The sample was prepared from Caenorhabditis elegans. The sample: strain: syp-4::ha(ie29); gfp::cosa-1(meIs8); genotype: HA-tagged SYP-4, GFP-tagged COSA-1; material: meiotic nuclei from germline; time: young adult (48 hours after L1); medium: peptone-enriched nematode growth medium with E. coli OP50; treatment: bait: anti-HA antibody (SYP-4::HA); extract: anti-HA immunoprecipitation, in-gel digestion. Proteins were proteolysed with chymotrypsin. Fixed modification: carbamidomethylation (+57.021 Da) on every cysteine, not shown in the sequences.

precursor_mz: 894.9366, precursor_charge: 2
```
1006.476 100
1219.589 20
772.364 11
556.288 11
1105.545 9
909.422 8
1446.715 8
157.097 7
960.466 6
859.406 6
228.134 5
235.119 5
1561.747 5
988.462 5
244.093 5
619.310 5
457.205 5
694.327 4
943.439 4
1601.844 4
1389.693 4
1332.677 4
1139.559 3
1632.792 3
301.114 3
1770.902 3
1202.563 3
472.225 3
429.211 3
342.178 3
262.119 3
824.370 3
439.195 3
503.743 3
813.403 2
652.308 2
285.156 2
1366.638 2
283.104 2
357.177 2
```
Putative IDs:
#1 GVADGGINVPHSESRFF, probability 99%
Modifications: none; Formula: C79H117N23O25; Error: -0.3 ppm; Share of listed intensity explained: 82%; Bond coverage: 11 of 16; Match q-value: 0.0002; Source protein: Large ribosomal subunit protein uL18 (rpl-5, P49405); Protein positions: 164-180; Order not fixed by the main ion series: G1-V2, S12-E13, S14-F17
Explained peaks:
```
1006.476 100 y8
1219.589 20 y10
772.364 11 y6
556.288 11 y4
1105.545 9 y9
909.422 8 y7
1446.715 8 y13
157.097 7 b2
960.466 6 ?
859.406 6 ?
228.134 5 b3
235.119 5 int PH
1561.747 5 y14
988.462 5 y8-H2O
244.093 5 int ADG
619.310 5 ?
457.205 5 b6
694.327 4 int PHSESR
943.439 4 ?
1601.844 4 ?
1389.693 4 y12
1332.677 4 y11
1139.559 3 ?
1632.792 3 y15
301.114 3 int ADGG
1770.902 3 ?
1202.563 3 y10-NH3
472.225 3 ?
429.211 3 a6
342.178 3 int GGIN
262.119 3 ?
824.370 3 ?
439.195 3 b6-H2O
503.743 3 y8++
813.403 2 ?
652.308 2 ?
285.156 2 int GIN
1366.638 2 ?
283.104 2 ?
357.177 2 ?
```